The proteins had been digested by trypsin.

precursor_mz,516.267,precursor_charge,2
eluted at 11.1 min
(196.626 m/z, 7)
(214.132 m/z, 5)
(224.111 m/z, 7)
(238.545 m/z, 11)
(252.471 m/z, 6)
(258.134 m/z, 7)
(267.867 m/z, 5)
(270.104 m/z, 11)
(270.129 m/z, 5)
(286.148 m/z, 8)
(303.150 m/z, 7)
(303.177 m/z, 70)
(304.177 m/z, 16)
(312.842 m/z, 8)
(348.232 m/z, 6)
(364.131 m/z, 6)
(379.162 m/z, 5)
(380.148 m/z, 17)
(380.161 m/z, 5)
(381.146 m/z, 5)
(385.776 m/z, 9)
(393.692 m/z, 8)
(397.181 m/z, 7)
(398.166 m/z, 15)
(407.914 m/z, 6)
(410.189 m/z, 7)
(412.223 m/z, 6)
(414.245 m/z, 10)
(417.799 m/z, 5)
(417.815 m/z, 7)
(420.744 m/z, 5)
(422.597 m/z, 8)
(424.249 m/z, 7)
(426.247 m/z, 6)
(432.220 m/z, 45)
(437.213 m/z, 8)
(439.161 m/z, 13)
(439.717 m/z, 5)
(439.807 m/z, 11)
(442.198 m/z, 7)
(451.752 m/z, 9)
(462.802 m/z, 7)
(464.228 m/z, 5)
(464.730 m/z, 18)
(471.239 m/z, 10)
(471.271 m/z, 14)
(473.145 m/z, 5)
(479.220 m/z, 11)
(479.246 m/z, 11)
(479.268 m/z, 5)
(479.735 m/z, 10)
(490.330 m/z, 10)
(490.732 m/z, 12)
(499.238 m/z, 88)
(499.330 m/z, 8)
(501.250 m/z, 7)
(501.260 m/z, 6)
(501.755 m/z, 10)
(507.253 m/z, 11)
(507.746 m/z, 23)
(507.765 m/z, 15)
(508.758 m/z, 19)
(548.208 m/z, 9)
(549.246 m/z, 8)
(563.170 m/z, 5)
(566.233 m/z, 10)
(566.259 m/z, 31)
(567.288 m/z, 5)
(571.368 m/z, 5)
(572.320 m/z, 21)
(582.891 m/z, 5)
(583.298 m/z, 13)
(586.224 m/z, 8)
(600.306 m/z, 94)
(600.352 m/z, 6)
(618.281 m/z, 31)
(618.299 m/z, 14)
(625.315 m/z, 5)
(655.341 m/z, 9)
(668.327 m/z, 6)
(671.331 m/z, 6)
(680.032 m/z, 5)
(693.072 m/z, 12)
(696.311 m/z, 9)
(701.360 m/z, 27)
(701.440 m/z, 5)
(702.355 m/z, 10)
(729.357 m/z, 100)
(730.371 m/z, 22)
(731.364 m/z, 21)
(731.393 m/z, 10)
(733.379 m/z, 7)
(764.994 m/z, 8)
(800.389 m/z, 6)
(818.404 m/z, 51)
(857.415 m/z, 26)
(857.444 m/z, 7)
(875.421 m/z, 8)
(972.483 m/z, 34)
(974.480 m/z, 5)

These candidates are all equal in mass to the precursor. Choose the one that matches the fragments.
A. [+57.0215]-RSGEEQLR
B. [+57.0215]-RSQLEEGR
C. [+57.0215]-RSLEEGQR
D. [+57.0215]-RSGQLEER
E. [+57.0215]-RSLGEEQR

E. b and y ions matched in the spectrum: 4 for A, 5 for B, 8 for C, 4 for D and 11 for E.

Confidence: 0.85
Labelled peaks:
303.18 y2
432.22 y3
618.28 y5
731.36 y6
818.40 y7
214.13 b1
414.25 b3
471.27 b4
600.31 b5
729.36 b6
857.42 b7
286.15 y2-NH3
800.39 y7-H2O
701.36 a6
507.25 precursor-H2O++
507.75 precursor-NH3++